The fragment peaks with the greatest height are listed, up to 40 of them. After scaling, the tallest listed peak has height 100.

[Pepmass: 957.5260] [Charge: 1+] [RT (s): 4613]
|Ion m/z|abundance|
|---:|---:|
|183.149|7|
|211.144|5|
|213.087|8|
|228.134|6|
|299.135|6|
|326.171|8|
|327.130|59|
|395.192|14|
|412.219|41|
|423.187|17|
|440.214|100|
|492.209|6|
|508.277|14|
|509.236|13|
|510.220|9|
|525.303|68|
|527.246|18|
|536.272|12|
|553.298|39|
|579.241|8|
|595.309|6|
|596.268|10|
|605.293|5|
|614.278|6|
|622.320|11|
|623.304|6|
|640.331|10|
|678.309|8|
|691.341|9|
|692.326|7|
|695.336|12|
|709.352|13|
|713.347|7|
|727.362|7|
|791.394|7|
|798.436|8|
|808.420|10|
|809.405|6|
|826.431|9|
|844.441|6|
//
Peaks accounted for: 440.214 [b4] | 525.303 [a5] | 327.130 [internal PDN] | 412.219 [a4] | 553.298 [b5] | 527.246 [internal PDNIS] | 423.187 [b4-17] | 709.352 [b7-18] | 536.272 [b5-17] | 622.320 [b6-18] | 640.331 [b6] | 808.420 [b8-18] | 826.431 [b8] | 213.087 [internal PD] | 798.436 [a8] | 326.171 [b3] | 727.362 [b7] | 183.149 [a2] | 614.278 [internal PDNISS] | 228.134 [internal NI] | 844.441 [y8] | 623.304 [b6-17] | 809.405 [b8-17] | 211.144 [b2]
Peptide candidates:
  LPDNISSVL	near certain, 99%
Chemical formula: C42H72N10O15 | Monoisotopic mass: 956.5179 Da | Precursor error: +0.9 ppm | Share of listed intensity explained: 77% | Cleavages seen: 8 of 8 | Source protein: UTP--glucose-1-phosphate uridylyltransferase (UGP2, Q16851) | Observed mass: 956.519 Da

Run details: The sample was prepared from Homo sapiens. Sample details: extract: HLA-I bound peptides (immunoprecipitation). The peptides were measured without protease digestion. Instrument = Orbitrap Fusion Lumos; fragmentation = HCD.